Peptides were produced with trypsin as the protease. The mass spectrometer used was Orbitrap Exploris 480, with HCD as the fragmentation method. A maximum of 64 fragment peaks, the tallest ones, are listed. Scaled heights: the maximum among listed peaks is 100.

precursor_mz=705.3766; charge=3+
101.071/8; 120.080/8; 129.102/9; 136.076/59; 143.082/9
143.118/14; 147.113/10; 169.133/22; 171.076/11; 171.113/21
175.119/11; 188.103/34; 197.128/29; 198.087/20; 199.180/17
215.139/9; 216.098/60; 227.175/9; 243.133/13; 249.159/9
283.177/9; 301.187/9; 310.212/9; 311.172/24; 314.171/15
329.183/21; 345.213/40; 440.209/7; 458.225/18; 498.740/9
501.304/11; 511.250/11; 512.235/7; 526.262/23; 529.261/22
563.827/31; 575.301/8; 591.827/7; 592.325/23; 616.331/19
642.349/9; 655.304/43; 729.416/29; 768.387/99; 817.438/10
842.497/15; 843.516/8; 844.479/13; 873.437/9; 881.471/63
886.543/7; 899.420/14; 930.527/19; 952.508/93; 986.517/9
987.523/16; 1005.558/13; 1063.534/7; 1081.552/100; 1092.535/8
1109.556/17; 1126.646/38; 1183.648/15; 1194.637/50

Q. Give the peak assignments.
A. 147.113 (y1), 345.213 (y3), 501.304 (y5), 616.331 (y6), 729.416 (y7), 842.497 (y8), 1005.558 (y9), 171.113 (b2), 329.183 (b4), 899.420 (b9), 1109.556 (b11), 129.102 (y1-H2O), 311.172 (b4-H2O), 1092.535 (b11-NH3), 143.118 (a2), 301.187 (a4), 136.076 (imm. Y)

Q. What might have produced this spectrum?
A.
* GIGTLNNNDPLYIIDGVPTK (99%)
Looks chimeric with: NTLEAIIESYTR, charge 2, m/z 705.37; its peaks: 175.119 (y1), 216.098 (b2), 458.225 (b4), 526.262 (y4), 529.261 (b5), 642.349 (b6), 655.304 (y5), 768.387 (y6), 881.471 (y7), 952.508 (y8), 1081.552 (y9), 1194.637 (y10)